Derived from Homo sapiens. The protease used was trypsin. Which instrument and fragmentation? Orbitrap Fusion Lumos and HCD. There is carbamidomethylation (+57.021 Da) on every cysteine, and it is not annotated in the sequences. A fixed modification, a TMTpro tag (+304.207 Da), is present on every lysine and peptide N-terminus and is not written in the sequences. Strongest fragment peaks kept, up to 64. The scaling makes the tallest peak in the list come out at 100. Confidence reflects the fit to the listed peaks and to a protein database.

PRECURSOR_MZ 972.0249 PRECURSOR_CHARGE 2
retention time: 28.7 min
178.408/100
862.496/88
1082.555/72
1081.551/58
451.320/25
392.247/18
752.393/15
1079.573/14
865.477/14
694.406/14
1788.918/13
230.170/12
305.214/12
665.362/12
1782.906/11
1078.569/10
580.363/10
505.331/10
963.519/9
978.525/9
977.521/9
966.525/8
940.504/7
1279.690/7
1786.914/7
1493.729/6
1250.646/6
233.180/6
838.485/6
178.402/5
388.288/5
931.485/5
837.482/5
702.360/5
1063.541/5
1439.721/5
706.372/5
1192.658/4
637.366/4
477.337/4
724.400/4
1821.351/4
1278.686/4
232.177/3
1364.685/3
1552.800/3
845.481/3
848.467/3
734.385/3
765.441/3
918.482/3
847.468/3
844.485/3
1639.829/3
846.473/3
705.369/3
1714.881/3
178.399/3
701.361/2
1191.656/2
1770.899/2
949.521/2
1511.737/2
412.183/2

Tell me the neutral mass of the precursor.
Evaluating 2 × (m/z − 1.00728) gives 1942.035 Da.

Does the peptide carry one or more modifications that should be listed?
No modification to report.

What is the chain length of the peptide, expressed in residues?
It contains 12 residues.

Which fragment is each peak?
y1 +K 451.320, y2 +E 580.363, y3 +N 694.406, y4 +A 765.441, y5 +P 862.496, y6 +D 977.521, y7 +T 1078.569, y8 +I 1191.656, y9 +S 1278.686, b1 +S 392.247, b2 +L 505.331, b3 +C 665.362, b4 +S 752.393, b5 +I 865.477, b6 +T 966.525, b7 +D 1081.551, y5-H2O 844.485, b4-H2O 734.385, b5-H2O 847.468, b7-H2O 1063.541, a2 477.337, a3 637.366, a4 724.400, a5 837.482, prec-NH3++ 963.519, int PANE 412.183, cleaved tag 305.214, b5-H2O 13C 848.467, y6 13C 978.525, y7 13C 1079.573, b7 13C 1082.555

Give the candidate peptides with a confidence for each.
SLCSITDPANEK
How sure: high
Lower-ranked matches: none

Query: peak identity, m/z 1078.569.
The ion y7 accounts for m/z 1078.569: the last 7 residues (TDPANEK), charge 1+.

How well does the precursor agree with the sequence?
The expected m/z is 972.0236, making the error +1.3 ppm.